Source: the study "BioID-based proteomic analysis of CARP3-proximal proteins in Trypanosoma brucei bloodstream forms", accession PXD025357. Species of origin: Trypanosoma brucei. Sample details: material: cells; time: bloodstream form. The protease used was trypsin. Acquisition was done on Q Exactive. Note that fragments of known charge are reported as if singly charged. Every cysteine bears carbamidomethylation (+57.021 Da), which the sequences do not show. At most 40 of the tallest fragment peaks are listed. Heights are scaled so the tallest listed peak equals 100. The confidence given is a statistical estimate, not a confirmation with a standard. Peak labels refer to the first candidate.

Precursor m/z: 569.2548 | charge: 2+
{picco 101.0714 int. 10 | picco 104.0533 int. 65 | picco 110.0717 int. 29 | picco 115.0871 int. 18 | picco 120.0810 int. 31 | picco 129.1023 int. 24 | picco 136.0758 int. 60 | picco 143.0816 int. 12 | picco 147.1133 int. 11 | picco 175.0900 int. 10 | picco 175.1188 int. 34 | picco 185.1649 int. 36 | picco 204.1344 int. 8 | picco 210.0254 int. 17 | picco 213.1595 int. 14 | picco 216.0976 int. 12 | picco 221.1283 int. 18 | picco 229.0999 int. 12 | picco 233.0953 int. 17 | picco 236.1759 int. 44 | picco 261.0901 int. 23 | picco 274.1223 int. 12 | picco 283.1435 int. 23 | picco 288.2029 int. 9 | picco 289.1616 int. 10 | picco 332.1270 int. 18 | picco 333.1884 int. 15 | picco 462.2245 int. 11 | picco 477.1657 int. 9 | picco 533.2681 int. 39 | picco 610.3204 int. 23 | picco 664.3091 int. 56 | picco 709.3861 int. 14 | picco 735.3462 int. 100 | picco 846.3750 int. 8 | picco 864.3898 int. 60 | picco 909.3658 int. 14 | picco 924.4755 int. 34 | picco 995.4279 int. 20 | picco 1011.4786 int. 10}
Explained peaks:
mz,ion
175.12,y1
333.19,y3
533.27,y5
664.31,y6
735.35,y7
864.39,y8
995.43,y9
143.08,b2
274.12,b3
846.38,y8-H2O
115.09,a2
233.10,internal ME-CO
261.09,internal ME
332.13,internal AME
104.05,Imm-M
Top hit: AAMEAMAESAR
Conf.: 99%
Molecular formula: C44H76N14O17S2; Error: -0.3 ppm; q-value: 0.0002; Protein match: RING-type domain-containing protein (Tb10.61.0560, Q387T9); Protein's organism: Trypanosoma brucei